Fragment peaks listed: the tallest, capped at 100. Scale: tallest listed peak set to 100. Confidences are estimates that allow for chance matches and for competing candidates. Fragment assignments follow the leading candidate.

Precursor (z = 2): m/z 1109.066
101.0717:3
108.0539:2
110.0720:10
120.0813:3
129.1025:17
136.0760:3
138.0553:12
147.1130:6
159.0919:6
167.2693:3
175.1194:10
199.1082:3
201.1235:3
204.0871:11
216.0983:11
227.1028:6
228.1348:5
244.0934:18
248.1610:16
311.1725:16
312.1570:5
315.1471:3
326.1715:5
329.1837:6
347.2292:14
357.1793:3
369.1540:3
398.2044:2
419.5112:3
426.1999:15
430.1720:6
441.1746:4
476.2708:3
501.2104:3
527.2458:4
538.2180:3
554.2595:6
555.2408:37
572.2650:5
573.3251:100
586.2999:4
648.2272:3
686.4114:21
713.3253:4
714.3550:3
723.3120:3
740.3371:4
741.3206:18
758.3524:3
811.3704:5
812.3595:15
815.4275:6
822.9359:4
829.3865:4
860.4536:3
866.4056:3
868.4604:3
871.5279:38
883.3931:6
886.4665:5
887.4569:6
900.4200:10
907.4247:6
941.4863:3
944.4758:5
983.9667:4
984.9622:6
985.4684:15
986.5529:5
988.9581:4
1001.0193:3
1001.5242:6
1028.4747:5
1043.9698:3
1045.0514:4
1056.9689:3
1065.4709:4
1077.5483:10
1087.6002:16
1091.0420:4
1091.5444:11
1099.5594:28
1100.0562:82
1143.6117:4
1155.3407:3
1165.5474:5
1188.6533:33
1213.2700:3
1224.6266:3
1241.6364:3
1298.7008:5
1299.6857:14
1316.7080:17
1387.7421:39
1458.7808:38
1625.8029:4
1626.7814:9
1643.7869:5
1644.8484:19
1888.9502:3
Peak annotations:
y1 +K 147.1130
y2 +T 248.1610
y3 +V 347.2292
y4 +E 476.2708
y5 +P 573.3251
y6 +L 686.4114
y8 +GK 871.5279
y9 +D 986.5529
y10 +T 1087.6002
y11 +T 1188.6533
y12 +Q 1316.7080
y13 +A 1387.7421
y14 +A 1458.7808
y15 +W 1644.8484
y15²⁺ 822.9359
y16²⁺ +E 887.4569
y17²⁺ +N 944.4758
y18²⁺ +I 1001.0193
b2 +QS 216.0983
b3 +I 329.1837
b5 +NE 572.2650
b6 +W 758.3524
b7 +A 829.3865
b8 +A 900.4200
b9 +Q 1028.4747
b15 1643.7869
y1-H2O 129.1025
y12-H2O 1298.7008
y12-NH3 1299.6857
b3-H2O 311.1725
b3-NH3 312.1570
b4-NH3 426.1999
b5-H2O 554.2595
b5-NH3 555.2408
b6-H2O 740.3371
b6-NH3 741.3206
b7-H2O 811.3704
b7-NH3 812.3595
b8-NH3 883.3931
b15-H2O 1625.8029
b15-NH3 1626.7814
a1 101.0717
parent-H2O²⁺ 1099.5594
parent-NH3²⁺ 1100.0562
int(PE-CO) 199.1082
int(SI) 201.1235
int(PE) 227.1028
int(IN) 228.1348
int(NE) 244.0934
int(PEV) 326.1715
int(INE) 357.1793
int(NEW) 430.1720
int(NEWA) 501.2104
W immonium 159.0919
y18²⁺ iso1 1001.5242
Suggested sequence: QSINEWAAQTTDGKLPEVTK via the M+1 peak
Probability: 0.90
Modifications: none
Elemental formula: C96H154N26O34
Bond coverage: 17 of 19
Measured neutral mass: 2216.117 Da (M+1 peak)
Residues the ladder does not order: Q1-S2, G13-K14

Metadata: Organism of origin: Homo sapiens. Sample details: material: kidney tissue; method: LC-MS/MS, Q Exactive HF. The method of fragmentation was HCD.